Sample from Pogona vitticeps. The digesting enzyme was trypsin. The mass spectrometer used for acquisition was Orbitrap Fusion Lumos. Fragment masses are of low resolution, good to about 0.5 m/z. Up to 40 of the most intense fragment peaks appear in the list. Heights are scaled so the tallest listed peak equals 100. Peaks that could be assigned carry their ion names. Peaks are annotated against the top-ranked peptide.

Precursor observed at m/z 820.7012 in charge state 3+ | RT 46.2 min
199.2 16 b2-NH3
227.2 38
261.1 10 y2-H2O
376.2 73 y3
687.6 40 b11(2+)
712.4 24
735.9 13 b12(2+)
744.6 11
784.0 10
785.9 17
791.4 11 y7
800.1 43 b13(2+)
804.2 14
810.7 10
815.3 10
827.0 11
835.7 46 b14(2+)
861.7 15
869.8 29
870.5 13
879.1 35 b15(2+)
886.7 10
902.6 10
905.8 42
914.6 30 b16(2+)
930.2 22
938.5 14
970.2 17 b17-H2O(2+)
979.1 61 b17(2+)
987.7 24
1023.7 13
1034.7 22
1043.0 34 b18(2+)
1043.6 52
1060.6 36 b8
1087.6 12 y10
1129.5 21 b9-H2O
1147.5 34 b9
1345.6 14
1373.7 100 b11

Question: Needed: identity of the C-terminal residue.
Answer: M (methionine).

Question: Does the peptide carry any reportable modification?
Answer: Negative.

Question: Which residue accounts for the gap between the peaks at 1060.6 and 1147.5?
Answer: The residue matching the gap of 86.9 is serine (S), residue mass 87.0.

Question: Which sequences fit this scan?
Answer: TNFHQRFESPEPQASAEQPEM
Reliability: confident

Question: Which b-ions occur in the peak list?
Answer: b8, b9, b11, b12, b13, b14, b15, b16, b17 and b18.

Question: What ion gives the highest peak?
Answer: That peak, m/z 1373.7, is b11: the first 11 residues (TNFHQRFESPE), charge 1+.